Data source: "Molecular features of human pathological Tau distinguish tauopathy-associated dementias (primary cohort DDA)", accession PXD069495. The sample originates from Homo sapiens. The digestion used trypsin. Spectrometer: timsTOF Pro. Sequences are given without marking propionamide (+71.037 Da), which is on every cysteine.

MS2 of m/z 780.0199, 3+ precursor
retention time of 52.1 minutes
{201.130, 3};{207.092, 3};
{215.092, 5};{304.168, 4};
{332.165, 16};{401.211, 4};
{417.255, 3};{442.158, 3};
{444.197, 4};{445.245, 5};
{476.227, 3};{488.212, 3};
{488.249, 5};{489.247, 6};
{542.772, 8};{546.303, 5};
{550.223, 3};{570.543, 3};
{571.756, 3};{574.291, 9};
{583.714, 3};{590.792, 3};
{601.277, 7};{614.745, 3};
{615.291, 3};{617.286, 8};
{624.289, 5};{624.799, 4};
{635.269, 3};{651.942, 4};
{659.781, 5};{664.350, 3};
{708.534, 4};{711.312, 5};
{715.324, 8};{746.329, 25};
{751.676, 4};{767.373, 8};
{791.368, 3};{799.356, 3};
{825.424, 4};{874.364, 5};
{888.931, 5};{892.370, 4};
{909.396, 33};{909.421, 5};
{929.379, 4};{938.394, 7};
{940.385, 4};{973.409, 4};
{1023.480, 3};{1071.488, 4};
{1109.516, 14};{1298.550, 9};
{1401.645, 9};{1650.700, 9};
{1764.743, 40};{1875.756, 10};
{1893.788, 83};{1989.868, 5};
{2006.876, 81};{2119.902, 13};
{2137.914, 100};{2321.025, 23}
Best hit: SLMLENTECHSIYEESPER (prob. 0.99)
Monoisotopic mass: 2337.0253 Da
Precursor error: +5.4 ppm
Explained intensity: 73%
Cleavages seen: 11 of 18
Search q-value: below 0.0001
Organism: Homo sapiens
Precursor neutral mass: 2337.038 Da
Stretches of unproven order: S1-L2, T7-H10, S11-I12, P17-R19
Labelled peaks: 2137.914 is y17; 1893.788 is y15; 2006.876 is y16; 1764.743 is y14; 909.396 is y7; 746.329 is y6; 332.165 is b3; 1109.516 is y9; 2119.902 is y17-H2O; 1875.756 is y15-H2O; 1650.700 is y13; 574.291 is b5; 1298.550 is b11-H2O; 617.286 is y5; 715.324 is b12++; 938.394 is y15-H2O++; 445.245 is b4; 488.249 is y4; 1989.868 is y16-NH3; 874.364 is y14-NH3++; 401.211 is y3; 304.168 is a3; 892.370 is y7-NH3; 417.255 is a4; 488.212 is int(MLEN)